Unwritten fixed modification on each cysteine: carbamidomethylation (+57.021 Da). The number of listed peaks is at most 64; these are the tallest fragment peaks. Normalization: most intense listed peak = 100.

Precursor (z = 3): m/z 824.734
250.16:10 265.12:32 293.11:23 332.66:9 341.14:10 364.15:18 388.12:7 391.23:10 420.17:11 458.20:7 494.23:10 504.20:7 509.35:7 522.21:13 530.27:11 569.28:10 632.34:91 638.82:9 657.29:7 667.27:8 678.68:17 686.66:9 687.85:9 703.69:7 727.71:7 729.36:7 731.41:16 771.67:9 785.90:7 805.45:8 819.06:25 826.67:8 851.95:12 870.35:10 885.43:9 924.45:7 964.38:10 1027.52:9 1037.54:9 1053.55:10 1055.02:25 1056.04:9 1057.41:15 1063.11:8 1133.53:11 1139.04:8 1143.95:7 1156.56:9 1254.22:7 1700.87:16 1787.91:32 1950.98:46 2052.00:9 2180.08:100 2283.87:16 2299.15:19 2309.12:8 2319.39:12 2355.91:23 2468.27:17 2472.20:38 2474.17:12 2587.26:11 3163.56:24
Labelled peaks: y3 (391.23), y6 (632.34), y7 (731.41), y10 (1053.55), y13++ (687.85), y16 (1700.87), y17 (1787.91), y18 (1950.98), y19 (2052.00), y20++ (1055.02), y20+++ (703.69), y21 (2180.08), y22 (2309.12), b2 (293.11), b3 (364.15), b5 (522.21), y15-NH3++ (785.90), b5-H2O (504.20), b6-H2O (667.27), a2 (265.12), a5 (494.23), p-NH3+++ (819.06)
Possible sequences:
#1 YEAGTYSLNVTYGGHQVPGSPFK	very strong
Mods: none
Monoisotopic mass: 2471.1757 Da
Intensity explained: 52%
Backbone bonds with an ion: 12 of 22
Protein: Filamin-A (FLNA, P21333)
Protein's organism: Homo sapiens
Measured neutral mass: 2471.180 Da
Stretches of unproven order: L8-V10, T11-G13, G14-Q16, P18-S20, P21-K23

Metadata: The sample was sourced from Homo sapiens. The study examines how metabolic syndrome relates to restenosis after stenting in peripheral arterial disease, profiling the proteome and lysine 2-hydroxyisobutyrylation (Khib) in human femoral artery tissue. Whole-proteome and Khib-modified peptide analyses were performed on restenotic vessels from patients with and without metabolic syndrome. Digestion enzyme: trypsin. Instrument = timsTOF Pro. These are deconvoluted peaks, so an ion of higher charge, the precursor included, can appear at its 1+ m/z.